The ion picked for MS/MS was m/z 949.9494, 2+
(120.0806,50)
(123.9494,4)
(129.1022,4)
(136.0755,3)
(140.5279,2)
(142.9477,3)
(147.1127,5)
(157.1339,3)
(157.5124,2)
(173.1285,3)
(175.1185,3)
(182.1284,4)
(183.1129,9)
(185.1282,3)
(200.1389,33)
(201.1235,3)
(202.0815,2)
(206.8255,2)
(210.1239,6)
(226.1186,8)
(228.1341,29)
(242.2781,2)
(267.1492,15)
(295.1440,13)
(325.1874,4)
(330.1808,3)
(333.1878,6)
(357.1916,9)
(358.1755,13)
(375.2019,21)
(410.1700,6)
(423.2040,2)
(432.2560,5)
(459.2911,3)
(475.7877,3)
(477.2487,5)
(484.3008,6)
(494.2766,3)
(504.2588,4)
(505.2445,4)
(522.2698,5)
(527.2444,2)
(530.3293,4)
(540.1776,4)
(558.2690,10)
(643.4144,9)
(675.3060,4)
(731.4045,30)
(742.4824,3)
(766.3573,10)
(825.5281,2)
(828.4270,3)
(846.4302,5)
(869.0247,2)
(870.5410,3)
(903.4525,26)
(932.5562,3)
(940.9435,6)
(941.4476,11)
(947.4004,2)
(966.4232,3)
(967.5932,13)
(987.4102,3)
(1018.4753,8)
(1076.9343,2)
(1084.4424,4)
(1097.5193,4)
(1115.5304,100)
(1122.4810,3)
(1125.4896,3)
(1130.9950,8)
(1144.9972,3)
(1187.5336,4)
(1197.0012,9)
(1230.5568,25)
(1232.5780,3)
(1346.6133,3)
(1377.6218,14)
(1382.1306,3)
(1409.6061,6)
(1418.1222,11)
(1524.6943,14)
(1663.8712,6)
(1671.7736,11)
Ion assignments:
y1+ +R: 175.12
y3+ +AS: 333.19
y4+ +V: 432.26
y7+ +GLE: 731.40
y8+ +N(deam): 846.43
y9+ +G: 903.45
y10+ +D: 1018.48
y11+ +P: 1115.53
y11++: 558.27
y12+ +D: 1230.56
y13+ +F: 1377.62
y14+ +F: 1524.69
y15+ +F: 1671.77
b2+ +QV: 228.13
b3+ +F: 375.20
b4+ +F: 522.27
y8-H2O+: 828.43
y11-H2O+: 1097.52
b2-H2O+: 210.12
b3-H2O+: 357.19
b3-NH3+: 358.18
b4-H2O+: 504.26
b4-NH3+: 505.24
b6-H2O+: 766.36
a2+: 200.14
a4+: 494.28
precursor-H2O++: 940.94
int FF-CO: 267.15
int FF: 295.14
int FFD: 410.17
immonium F: 120.08
precursor-H2O++ 13C: 941.45
Top hit: QVFFFDPDGN(deam)GLEVASR - firm
Modified residues: deamidation on N10
Mass error: -0.2 ppm
Explained intensity: 70%
Backbone bonds with an ion: 12 of 16
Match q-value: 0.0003
Precursor neutral mass: 1897.884 Da
Stretches of unproven order: Q1-V2, G11-E13, A15-S16

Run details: The sample: organism: Brassica napus; material: rapeseed protein isolate; extract: alkaline extraction, acid precipitation, soluble at pH 7.2, ultrafiltration 3 kDa. Protein cleavage by trypsin. Tandem mass spectra were obtained on Orbitrap Exploris 480 by means of HCD fragmentation.